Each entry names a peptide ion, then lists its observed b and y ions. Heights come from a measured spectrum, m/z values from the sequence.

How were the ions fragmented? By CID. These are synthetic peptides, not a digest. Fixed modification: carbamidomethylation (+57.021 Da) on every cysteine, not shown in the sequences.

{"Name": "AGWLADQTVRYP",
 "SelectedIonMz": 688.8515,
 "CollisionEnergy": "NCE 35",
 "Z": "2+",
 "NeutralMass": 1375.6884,
 "masses": [279.134,315.145,428.229,435.235,499.266,531.783,534.303,549.788,614.293,624.822,631.320,635.351,653.333,742.352,763.410,843.400,878.437,942.468,949.474,1062.558,1098.569,1261.632],
 "heights": [27,7,7,42,9,2,15,79,10,6,100,14,3,7,9,8,20,19,21,6,75,33],
 "ion": ["y2","b3","b4","y3","b5","y9^2","y4","b10^2","b6","y10^2","b11^2","y5","y11^2","b7","y6","b8","y7","b9","y8","y9","b10","b11"]}

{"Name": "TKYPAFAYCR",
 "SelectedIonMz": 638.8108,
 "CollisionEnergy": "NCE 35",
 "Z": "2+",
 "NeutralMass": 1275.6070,
 "masses": [230.150,358.663,393.213,394.181,442.708,498.213,524.239,561.303,569.250,588.287,708.372,716.318,779.409,787.356,884.408,1047.472],
 "heights": [12,4,35,6,4,3,28,2,5,3,3,4,2,3,100,40],
 "ion": ["b2","y5^2","b3","y6^2","y7^2","y3","y8^2","b5","y4","y9^2","b6","y5","b7","y6","y7","y8"]}

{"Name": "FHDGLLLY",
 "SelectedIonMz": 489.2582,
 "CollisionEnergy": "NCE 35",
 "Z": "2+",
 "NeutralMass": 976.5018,
 "masses": [182.081,285.135,295.165,398.721,408.249,570.267,683.351,693.382,796.435],
 "heights": [44,1,21,22,4,6,30,1,100],
 "ion": ["y1","b2","y2","b7^2","y3","b5","b6","y6","b7"]}

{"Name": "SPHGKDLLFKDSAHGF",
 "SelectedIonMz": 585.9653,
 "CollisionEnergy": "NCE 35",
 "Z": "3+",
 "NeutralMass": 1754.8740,
 "masses": [454.717,567.801,622.294,633.263,717.872,761.358,767.394,786.402,908.426],
 "heights": [29,86,29,43,100,29,29,43,29],
 "ion": ["y8^2","y10^2","b6","y6","y13^2","y7","b14^2","y14^2","y8"]}

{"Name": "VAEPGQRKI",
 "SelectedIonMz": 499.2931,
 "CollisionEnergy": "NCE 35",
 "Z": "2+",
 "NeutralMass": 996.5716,
 "masses": [171.113,260.197,300.155,301.193,349.719,397.208,414.240,416.298,433.746,449.759,454.230,544.357,582.288,601.378,698.431,738.389,827.473],
 "heights": [21,1,15,3,79,1,17,3,7,14,1,2,1,5,100,3,7],
 "ion": ["b2","y2","b3","y5^2","y6^2","b4","y7^2","y3","b8^2","y8^2","b5","y4","b6","y5","y6","b7","y7"]}

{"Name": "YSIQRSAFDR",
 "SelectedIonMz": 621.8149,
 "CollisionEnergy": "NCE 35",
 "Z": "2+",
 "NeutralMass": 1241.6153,
 "masses": [175.119,251.103,290.146,437.214,440.225,492.245,496.767,508.251,540.283,595.283,648.346,735.378,806.416,953.484,1068.511],
 "heights": [5,3,2,3,3,1,3,5,4,19,7,5,7,7,100],
 "ion": ["y1","b2","y2","y3","y7^2","b4","y8^2","y4","y9^2","y5","b5","b6","b7","b8","b9"]}

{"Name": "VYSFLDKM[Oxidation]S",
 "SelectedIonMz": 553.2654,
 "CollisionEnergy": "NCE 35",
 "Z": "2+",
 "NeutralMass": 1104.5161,
 "masses": [253.085,263.139,350.171,381.180,422.199,427.226,496.207,497.239,500.744,503.731,609.291,610.324,725.350,756.360,843.392,853.445,1000.481,1006.455],
 "heights": [11,35,12,9,5,3,30,11,46,12,22,14,10,24,100,28,3,4],
 "ion": ["y2","b2","b3","y3","y7^2","b7^2","y4","b4","b8^2","y8^2","y5","b5","b6","y6","y7","b7","b8","y8"]}

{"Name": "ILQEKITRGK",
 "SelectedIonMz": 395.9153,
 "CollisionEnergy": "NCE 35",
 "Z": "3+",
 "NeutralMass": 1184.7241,
 "masses": [147.113,227.175,287.687,351.735,355.234,416.256,461.283,480.285,484.277,520.317,536.827,574.367,702.462],
 "heights": [2,12,3,6,2,8,5,72,13,5,100,2,1],
 "ion": ["y1","b2","y5^2","y6^2","b3","y7^2","y4","y8^2","b4","b9^2","y9^2","y5","y6"]}

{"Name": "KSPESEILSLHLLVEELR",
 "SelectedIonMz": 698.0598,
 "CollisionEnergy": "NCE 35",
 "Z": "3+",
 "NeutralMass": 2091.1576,
 "masses": [216.134,288.203,417.246,442.740,486.256,504.795,529.262,542.798,546.288,561.338,604.854,611.327,645.357,658.304,661.396,667.869,717.938,724.411,758.441,771.388,773.946,782.459,825.975,838.467,871.525,884.472,890.496,902.988,939.023,959.530,971.504,982.539,1008.584,1084.589,1121.668,1208.700,1321.784],
 "heights": [2,10,4,2,1,10,2,1,7,2,5,23,18,2,5,15,4,8,29,2,8,3,9,6,18,3,6,19,100,2,3,60,11,8,2,5,2],
 "ion": ["b2","y2","y3","b8^2","b9^2","y8^2","b5","b10^2","y4","y9^2","y10^2","b11^2","y5","b6","y11^2","b12^2","y12^2","b13^2","y6","b7","b14^2","y13^2","y14^2","b15^2","y7","b8","y15^2","b16^2","y16^2","b17^2","b9","y17^2","y8","b10","y9","y10","y11"]}

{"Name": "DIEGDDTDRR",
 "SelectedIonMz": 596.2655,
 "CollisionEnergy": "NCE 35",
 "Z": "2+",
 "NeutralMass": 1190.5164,
 "masses": [175.119,229.118,331.220,358.161,389.178,415.182,417.689,482.210,530.209,538.752,547.295,645.236,662.322,746.284,861.311,1017.412],
 "heights": [5,3,56,3,2,2,32,8,11,100,11,7,6,6,14,3],
 "ion": ["y1","b2","y2","b3","y6^2","b4","y7^2","y8^2","b5","y9^2","y4","b6","y5","b7","b8","b9"]}